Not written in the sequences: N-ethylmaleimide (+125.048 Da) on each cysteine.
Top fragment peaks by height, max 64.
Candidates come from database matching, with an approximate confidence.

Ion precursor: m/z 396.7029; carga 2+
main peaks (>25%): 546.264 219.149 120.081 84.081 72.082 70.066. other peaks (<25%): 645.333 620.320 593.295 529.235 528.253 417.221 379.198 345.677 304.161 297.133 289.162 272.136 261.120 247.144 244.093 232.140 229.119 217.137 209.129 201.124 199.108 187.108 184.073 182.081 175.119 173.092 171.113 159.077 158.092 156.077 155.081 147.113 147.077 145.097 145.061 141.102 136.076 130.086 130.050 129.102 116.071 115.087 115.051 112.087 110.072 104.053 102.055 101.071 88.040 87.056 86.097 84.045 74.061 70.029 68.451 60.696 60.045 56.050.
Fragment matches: 72.08 V immonium; 84.05 E-H2O immonium; 87.06 N immonium; 102.06 E immonium; 112.09 R-NH3 immonium; 120.08 F immonium; 158.09 y1-NH3; 175.12 y1; 201.12 internal VE-CO; 219.15 a2; 229.12 internal VE; 247.14 b2; 272.14 y2-NH3; 289.16 y2; 417.22 y4; 528.25 y5-H2O; 529.24 y5-NH3; 546.26 y5; 645.33 y6
Likeliest peptide: FVEGANR (0.98)
Precursor error: -1.7 ppm; Intensity explained: 59%; Bond coverage: 5 of 6; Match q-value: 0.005; Observed mass: 791.391 Da; Residues whose order the peaks leave open: G4-A5

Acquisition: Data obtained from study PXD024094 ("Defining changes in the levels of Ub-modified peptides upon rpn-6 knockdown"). The sample was sourced from Caenorhabditis elegans. Recorded for this sample: material: whole worms; genotype: wild type; time: day 5 of adulthood; extract: diGly (K-ε-GG) peptide enrichment; treatment: vector RNAi (control). The digest was prepared with trypsin. Spectra were acquired by HCD fragmentation; the instrument was Q Exactive HF.